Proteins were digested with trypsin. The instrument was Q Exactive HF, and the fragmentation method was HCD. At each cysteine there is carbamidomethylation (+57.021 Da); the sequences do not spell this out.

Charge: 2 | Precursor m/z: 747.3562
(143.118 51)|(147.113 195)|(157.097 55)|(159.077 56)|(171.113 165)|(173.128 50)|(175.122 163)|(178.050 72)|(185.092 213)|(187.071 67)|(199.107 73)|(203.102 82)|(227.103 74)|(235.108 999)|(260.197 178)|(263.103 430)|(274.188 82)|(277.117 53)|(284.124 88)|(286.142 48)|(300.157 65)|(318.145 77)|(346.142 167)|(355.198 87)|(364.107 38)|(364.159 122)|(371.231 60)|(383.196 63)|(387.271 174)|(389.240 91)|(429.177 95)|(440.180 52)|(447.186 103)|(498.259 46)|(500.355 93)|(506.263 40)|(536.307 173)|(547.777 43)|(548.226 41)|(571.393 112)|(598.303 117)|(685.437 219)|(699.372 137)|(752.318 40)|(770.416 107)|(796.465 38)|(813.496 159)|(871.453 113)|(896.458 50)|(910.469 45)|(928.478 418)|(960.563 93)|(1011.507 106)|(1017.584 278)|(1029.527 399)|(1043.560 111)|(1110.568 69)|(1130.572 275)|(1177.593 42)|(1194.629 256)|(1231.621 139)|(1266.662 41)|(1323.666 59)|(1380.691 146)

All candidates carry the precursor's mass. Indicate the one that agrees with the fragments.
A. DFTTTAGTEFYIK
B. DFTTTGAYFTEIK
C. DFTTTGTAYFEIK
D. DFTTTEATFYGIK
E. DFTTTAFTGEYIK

C. Matches among the b and y ions: 8 for A, 9 for B, 12 for C, 7 for D and 7 for E.

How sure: 90%
Matched peaks:
  147.113 y1
  260.197 y2
  389.240 y3
  536.307 y4
  699.372 y5
  770.416 y6
  871.453 y7
  928.478 y8
  1029.527 y9
  1130.572 y10
  1231.621 y11
  263.103 b2
  371.231 y3-H2O
  910.469 y8-H2O
  1011.507 y9-H2O
  506.263 y9-H2O 2+
  346.142 b3-H2O
  447.186 b4-H2O
  235.108 a2
  159.077 int(TG)
  185.092 int(TT-H2O)
  203.102 int(TT)
  277.117 int(FE)
  440.180 int(YFE)